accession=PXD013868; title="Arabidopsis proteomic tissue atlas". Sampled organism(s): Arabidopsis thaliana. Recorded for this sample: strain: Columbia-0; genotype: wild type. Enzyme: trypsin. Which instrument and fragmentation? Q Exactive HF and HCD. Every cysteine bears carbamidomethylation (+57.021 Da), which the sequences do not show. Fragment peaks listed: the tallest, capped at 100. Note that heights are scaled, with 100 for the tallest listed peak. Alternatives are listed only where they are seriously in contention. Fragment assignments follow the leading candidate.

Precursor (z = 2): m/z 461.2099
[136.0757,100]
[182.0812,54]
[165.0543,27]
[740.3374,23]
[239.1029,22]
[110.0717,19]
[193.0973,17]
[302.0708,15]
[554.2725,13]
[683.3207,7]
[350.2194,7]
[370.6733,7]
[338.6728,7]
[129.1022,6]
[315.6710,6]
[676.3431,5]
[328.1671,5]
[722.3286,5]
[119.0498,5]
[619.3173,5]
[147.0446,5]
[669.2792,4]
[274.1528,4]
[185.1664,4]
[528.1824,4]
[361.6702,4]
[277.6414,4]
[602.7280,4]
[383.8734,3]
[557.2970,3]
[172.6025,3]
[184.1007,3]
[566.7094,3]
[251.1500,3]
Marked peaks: 182.0812 -> y1 +Y | 239.1029 -> y2 +G | 350.2194 -> b3 +VLH | 554.2725 -> b5 +GM[Oxidation] | 277.6414 -> b5++ | 683.3207 -> b6 +E | 740.3374 -> b7 +G | 370.6733 -> b7++ | 619.3173 -> b6-CH4SO | 676.3431 -> b7-CH4SO | 722.3286 -> b7-H2O | 361.6702 -> b7-H2O++ | 185.1664 -> a2 | 251.1500 -> LH internal | 110.0717 -> Imm-H | 136.0757 -> Imm-Y
What it could be:
1) VLHGM[Oxidation]EGY | 0.95
Modifications: oxidation on M5 | Molecular formula: C40H60N10O13S | Error: -1.0 ppm | Share of listed intensity explained: 69% | Bond coverage: 4 of 7 | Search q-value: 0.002 | Specificity: one end was not made by the enzyme | Order not shown by the fragments: V1-H3, G4-M5